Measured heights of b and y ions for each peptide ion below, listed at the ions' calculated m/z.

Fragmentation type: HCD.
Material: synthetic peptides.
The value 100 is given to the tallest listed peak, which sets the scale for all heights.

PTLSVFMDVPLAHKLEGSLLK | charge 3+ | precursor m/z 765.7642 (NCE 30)
147.113 35 y1
187.144 19 y3^2
199.108 64 b2
260.197 18 y2
312.192 29 b3
399.224 35 b4
498.292 16 b5
512.811 10 y9^2
517.334 8 y5
653.398 68 y12^2
702.932 45 y13^2
759.461 17 y7
760.446 31 y14^2
825.966 34 y15^2
887.556 15 y8
899.500 100 y16^2
949.034 31 y17^2
992.550 75 y18^2
1024.615 15 y9
1049.092 37 y19^2
1099.616 19 y20^2
1305.789 53 y12

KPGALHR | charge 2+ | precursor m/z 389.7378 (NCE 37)
175.119 75 y1
325.690 19 y6^2
425.262 12 y3
496.299 15 y4
553.320 72 y5
650.373 100 y6

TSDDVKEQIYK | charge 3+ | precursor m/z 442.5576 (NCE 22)
147.113 7 y1
189.087 25 b2
212.134 1 y3^2
304.114 2 b3
310.176 7 y2
323.656 1 b6^2
340.684 1 y5^2
388.177 1 b7^2
404.732 7 y6^2
419.141 10 b4
423.260 2 y3
452.206 1 b8^2
454.266 49 y7^2
508.748 1 b9^2
511.779 16 y8^2
518.209 1 b5
551.319 2 y4
569.293 96 y9^2
612.809 100 y10^2
646.304 1 b6
680.361 7 y5
808.456 4 y6
903.405 1 b8
907.525 1 y7
1016.490 1 b9
1022.552 1 y8

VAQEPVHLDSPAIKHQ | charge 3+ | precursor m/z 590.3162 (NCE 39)
147.076 23 y1
171.113 27 b2
284.135 100 y2
299.171 8 b3
347.206 6 y6^2
390.722 1 y7^2
412.230 25 y3
428.214 2 b4
504.777 1 y9^2
525.314 7 y4
573.307 16 y10^2
596.352 6 y5
622.841 2 y11^2
671.367 6 y12^2
693.404 13 y6
735.889 1 y13^2
761.394 2 b7
780.436 10 y7
835.436 2 y15^2
895.463 10 y8
1008.547 9 y9
1145.606 8 y10
1244.675 2 y11
1341.727 3 y12

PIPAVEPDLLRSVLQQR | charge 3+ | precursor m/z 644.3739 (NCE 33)
175.119 3 y1
211.144 15 b2
272.664 1 y4^2
303.178 1 y2
308.197 1 b3
379.234 1 b4
431.236 1 y3
443.764 1 y7^2
500.307 1 y8^2
544.320 1 y4
556.849 12 y9^2
614.362 1 y10^2
643.389 1 y5
662.888 29 y11^2
727.410 14 y12^2
730.421 1 y6
776.944 31 y13^2
812.462 24 y14^2
860.989 100 y15^2
917.531 1 y16^2
1112.690 1 y9
1324.770 1 y11

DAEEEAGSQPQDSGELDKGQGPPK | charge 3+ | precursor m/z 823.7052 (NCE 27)
187.071 25 b2
244.166 1 y2
316.114 24 b3
341.218 6 y3
356.211 1 y7^2
398.240 6 y4
445.157 15 b4
470.267 1 y9^2
526.298 1 y5
563.299 1 y11^2
574.199 12 b5
583.320 4 y6
606.815 4 y12^2
645.236 10 b6
664.328 3 y13^2
702.258 4 b7
711.415 6 y7
728.357 3 y14^2
776.884 100 y15^2
789.290 3 b8
826.442 3 y8
840.913 6 y16^2
884.429 19 y17^2
912.940 73 y18^2
917.348 2 b9
948.458 61 y19^2
1012.980 25 y20^2
1077.501 18 y21^2
1125.590 2 y11
1142.022 3 y22^2
1212.622 6 y12
1327.649 2 y13
1552.760 7 y15

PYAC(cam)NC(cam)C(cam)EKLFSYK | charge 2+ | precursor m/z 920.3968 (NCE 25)
147.113 9 y1
261.123 25 b2
310.176 25 y2
332.160 26 b3
397.208 46 y3
492.191 14 b4
544.277 26 y4
606.234 6 b5
648.762 3 b10^2
657.361 16 y5
674.805 4 y10^2
722.296 6 b11^2
754.820 29 y11^2
765.812 2 b12^2
766.265 3 b6
785.456 12 y6
790.339 100 y12^2
847.344 12 b13^2
871.870 44 y13^2
914.498 6 y7
926.295 3 b7
1055.338 13 b8
1074.529 12 y8
1183.433 15 b9
1234.559 14 y9
1296.517 19 b10
1348.602 22 y10
1443.585 28 b11
1508.633 22 y11
1530.617 10 b12
1579.670 20 y12
1693.681 6 b13
1742.734 3 y13

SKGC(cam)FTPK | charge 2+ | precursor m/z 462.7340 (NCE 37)
147.113 44 y1
216.134 15 b2
244.166 100 y2
341.155 3 b6^2
345.213 11 y3
419.218 10 y7^2
492.282 3 y4
580.255 2 b5
652.312 4 y5
681.302 4 b6
709.334 58 y6

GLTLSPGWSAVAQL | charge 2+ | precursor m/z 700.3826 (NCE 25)
132.102 5 y1
171.113 6 b2
260.160 21 y2
272.160 25 b3
331.198 19 y3
385.245 8 b4
430.266 6 y4
472.277 36 b5
569.329 4 b6
588.335 15 y6
812.430 12 b8
899.462 5 b9
928.489 100 y9
970.499 9 b10
1015.521 25 y10
1069.568 14 b11
1128.605 5 y11
1140.605 11 b12
1268.663 10 b13

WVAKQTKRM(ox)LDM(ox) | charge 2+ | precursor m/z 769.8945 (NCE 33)
166.053 27 y1
286.155 87 b2
357.192 22 b3
591.802 25 y9^2
613.346 28 b5
627.321 41 y10^2
629.858 40 b10^2
676.855 30 y11^2
687.372 100 b11^2
1054.502 28 y8
1253.634 28 y10

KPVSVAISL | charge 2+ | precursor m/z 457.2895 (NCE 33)
132.102 55 y1
219.134 100 y2
226.155 5 b2
256.166 1 b5^2
291.684 1 b6^2
325.223 14 b3
332.218 2 y3
391.742 2 b8^2
412.255 6 b4
511.324 19 b5
582.361 85 b6
695.445 54 b7
782.477 13 b8

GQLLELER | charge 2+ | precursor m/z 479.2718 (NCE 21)
175.119 5 y1
186.087 100 b2
299.171 47 b3
304.162 7 y2
330.190 1 y5^2
386.732 11 y6^2
412.255 10 b4
417.246 17 y3
450.761 2 y7^2
541.298 3 b5
546.288 51 y4
654.382 2 b6
659.372 79 y5
772.456 89 y6
783.425 1 b7